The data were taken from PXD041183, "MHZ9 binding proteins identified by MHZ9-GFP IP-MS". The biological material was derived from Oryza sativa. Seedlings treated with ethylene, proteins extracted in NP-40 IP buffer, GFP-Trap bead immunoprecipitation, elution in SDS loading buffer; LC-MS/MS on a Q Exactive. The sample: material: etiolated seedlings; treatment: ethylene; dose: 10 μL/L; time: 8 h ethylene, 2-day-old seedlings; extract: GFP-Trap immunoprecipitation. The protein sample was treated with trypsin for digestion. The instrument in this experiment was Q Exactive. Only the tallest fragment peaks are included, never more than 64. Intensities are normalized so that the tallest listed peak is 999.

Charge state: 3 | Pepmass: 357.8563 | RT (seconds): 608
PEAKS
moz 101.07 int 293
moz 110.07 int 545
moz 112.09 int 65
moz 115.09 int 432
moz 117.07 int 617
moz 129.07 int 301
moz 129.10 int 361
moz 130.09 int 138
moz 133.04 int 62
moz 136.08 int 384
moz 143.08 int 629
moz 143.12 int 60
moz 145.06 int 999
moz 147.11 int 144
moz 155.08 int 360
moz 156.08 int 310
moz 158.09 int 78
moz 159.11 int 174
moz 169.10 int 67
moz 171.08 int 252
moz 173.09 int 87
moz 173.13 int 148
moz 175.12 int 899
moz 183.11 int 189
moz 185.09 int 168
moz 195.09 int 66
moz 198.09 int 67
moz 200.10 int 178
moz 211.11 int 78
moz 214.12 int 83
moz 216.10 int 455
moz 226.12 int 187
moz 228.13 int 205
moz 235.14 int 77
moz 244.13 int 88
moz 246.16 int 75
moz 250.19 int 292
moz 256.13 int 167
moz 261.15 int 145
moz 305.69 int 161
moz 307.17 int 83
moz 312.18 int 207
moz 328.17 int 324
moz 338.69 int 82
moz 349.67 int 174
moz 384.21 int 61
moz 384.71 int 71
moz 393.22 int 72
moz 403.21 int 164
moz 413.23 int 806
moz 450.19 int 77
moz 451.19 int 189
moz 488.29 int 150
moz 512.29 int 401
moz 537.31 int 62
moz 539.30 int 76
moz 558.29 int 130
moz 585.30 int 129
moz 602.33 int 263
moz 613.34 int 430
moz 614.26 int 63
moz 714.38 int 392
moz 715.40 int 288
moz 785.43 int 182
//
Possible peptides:
1. SGAAATTVTHR	99%
Precursor mass error: +0.2 ppm; Bonds covered: 9 of 10; Source protein: Os03g0605300 protein (OSJNBa0004G03.20, A3AK96); Residues: 676-686; Protein's organism: Oryza sativa; Measured neutral mass: 1070.547 Da; Cleavage: one end was not made by the enzyme
Identified fragments: 101.07 -> int(GA-CO), 110.07 -> imm H, 112.09 -> imm R-NH3, 115.09 -> int(AA-CO), 117.07 -> a(2), 129.07 -> int(GA), 143.08 -> int(AA), 145.06 -> b(2), 155.08 -> int(AT-H2O), 158.09 -> y(1)-NH3, 173.09 -> int(AT), 175.12 -> y(1), 198.09 -> b(3)-H2O, 200.10 -> int(GAA), 214.12 -> int(AAA), 216.10 -> b(3), 226.12 -> int(AAT-H2O), 244.13 -> int(AAT), 307.17 -> y(5)++, 312.18 -> y(2), 384.21 -> y(7)-H2O++, 393.22 -> y(7)++, 413.23 -> y(3), 512.29 -> y(4), 613.34 -> y(5), 714.38 -> y(6), 785.43 -> y(7)